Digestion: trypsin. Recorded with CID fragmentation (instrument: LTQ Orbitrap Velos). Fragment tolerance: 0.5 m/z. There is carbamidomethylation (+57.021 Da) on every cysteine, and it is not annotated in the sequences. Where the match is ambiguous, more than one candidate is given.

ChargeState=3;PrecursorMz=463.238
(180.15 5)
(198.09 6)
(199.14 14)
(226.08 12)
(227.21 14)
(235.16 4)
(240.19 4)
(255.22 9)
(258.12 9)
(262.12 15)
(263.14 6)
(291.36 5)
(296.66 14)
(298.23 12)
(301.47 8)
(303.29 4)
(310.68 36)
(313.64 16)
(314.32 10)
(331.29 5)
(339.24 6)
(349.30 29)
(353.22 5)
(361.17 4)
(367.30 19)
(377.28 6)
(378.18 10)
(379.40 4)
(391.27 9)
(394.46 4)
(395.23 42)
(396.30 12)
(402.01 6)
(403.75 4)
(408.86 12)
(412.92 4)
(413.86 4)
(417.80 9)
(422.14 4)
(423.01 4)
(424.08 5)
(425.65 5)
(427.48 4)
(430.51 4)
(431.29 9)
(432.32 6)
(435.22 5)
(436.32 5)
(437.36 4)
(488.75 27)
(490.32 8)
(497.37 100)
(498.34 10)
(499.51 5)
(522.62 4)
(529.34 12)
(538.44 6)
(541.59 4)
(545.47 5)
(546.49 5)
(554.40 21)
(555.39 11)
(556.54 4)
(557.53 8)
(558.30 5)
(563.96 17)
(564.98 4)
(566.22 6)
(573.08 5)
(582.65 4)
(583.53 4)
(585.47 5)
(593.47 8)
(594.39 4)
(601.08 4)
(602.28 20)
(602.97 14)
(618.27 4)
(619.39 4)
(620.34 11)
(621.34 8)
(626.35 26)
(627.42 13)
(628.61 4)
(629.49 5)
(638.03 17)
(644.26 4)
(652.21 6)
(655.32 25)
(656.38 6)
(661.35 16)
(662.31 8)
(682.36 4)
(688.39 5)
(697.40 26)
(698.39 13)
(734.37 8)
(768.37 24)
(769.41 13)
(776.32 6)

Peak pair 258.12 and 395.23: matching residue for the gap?
The gap comes to 137.11. The residue that fits is histidine (H), residue mass 137.06.

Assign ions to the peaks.
497.37 = y8++, 395.23 = b3, 310.68 = b5++, 655.32 = y5, 768.37 = y6, 554.40 = y4, 602.28 = b5-H2O, 367.30 = b6++ or a3, 563.96 = b9++, 262.12 = y2, 769.41 = y6 iso1, 408.86 = b7-H2O++, 396.30 = b3 iso1, 620.34 = b5, 378.18 = b3-NH3, 258.12 = b2, 391.27 = y3, 417.80 = b7++, 490.32 = b8-H2O++, 656.38 = y5 iso1, 240.19 = b2-H2O

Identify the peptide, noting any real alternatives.
1. TRHPQLTYESR, 0.99

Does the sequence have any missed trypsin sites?
1 left uncut: after R2.

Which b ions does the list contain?
b2, b3, b5, b7 and b9.

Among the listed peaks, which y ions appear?
y2, y3, y4, y5, y6 and y8.

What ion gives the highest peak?
The peak at m/z 497.37 belongs to y8++, i.e. the last 8 residues (PQLTYESR), charge 2+.